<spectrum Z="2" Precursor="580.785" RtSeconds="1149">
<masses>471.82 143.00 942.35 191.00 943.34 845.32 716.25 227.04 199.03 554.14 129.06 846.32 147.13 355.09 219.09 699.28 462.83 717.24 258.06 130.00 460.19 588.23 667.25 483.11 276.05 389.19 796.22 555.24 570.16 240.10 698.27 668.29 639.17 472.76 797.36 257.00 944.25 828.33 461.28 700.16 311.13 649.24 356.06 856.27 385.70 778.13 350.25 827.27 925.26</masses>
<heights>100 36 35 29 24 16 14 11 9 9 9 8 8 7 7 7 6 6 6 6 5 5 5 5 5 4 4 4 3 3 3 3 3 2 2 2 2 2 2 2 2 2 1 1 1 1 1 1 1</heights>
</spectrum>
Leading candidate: SMPEQQALEK (0.50) / SMPEQQAIEK (0.50)
Neutral mass: 1159.555 Da
Fragment ions, taking the likeliest candidate: 129.06 is y1-H2O | 147.13 is y1 | 191.00 is a2 | 219.09 is b2 | 258.06 is y2-H2O | 276.05 is y2 | 389.19 is y3 | 460.19 is y4 | 461.28 is y4 isotope | 471.82 is y8++ | 570.16 is y5-H2O | 588.23 is y5 | 698.27 is y6-H2O | 699.28 is y6-NH3 | 700.16 is y6-NH3 isotope | 716.25 is y6 | 717.24 is y6 isotope | 828.33 is y7-NH3 | 845.32 is y7 | 846.32 is y7 isotope | 942.35 is y8 | 943.34 is y8 isotope

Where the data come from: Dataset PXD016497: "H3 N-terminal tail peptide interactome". The sample under study is from Xenopus laevis. Recorded for this sample: material: egg extract; extract: biotinylated H3.3 N-terminal tail peptide pull-down, streptavidin beads. Protease: trypsin. Tandem mass spectra were obtained on Orbitrap Fusion by means of HCD fragmentation. Fragment masses are of low resolution, good to about 0.5 m/z.